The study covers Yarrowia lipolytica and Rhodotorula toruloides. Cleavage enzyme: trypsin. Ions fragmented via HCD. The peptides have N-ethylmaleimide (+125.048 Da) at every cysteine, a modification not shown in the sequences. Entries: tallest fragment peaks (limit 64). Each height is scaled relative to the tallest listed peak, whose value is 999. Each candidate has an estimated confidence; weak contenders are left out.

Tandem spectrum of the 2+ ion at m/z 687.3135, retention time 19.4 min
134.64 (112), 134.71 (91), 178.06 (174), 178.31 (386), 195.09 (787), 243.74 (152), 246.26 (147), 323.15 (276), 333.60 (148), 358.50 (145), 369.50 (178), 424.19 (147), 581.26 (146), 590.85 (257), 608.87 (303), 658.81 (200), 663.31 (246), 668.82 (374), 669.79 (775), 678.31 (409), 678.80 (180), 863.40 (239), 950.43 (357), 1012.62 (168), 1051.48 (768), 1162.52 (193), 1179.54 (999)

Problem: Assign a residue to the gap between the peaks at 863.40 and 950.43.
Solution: The separation is 87.03, consistent with serine (S) at residue mass 87.03.

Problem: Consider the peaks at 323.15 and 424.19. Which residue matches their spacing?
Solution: The gap is 101.04, which matches threonine (T), residue mass 101.05.

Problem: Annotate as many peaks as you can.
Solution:
663.31	y6
863.40	y8
950.43	y9
1051.48	y10
1179.54	y11
658.81	y12(2+)
195.09	b2
323.15	b3
424.19	b4
1162.52	y11-NH3
581.26	y11-H2O(2+)
678.31	precursor-H2O(2+)
678.80	precursor-NH3(2+)

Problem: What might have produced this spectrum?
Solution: GHQTSAESWGTGR - firm